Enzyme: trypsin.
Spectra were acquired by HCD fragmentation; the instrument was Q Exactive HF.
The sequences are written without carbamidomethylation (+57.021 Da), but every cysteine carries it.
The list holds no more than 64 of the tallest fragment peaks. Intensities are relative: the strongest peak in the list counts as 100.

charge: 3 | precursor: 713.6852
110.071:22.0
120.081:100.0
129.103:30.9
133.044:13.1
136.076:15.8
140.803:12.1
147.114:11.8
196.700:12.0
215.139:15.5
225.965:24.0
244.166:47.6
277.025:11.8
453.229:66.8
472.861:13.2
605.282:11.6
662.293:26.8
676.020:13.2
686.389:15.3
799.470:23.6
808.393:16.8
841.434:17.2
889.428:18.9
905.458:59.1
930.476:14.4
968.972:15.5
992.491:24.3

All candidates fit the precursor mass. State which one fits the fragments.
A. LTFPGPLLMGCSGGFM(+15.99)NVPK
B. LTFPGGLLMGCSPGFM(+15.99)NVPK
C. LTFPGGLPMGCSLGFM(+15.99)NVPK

Answer: B

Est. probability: 99%
Fragment matches: 120.08 F immonium, 129.10 y(1)-H2O, 133.04 C(cam) immonium, 147.11 y(1), 215.14 b(2), 244.17 y(2), 453.23 y(8)²⁺, 605.28 y(11)²⁺, 662.29 int(PGFM(+15.99)NV), 686.39 b(7), 799.47 b(8), 808.39 y(7), 889.43 y(17)²⁺, 905.46 y(8), 992.49 y(9)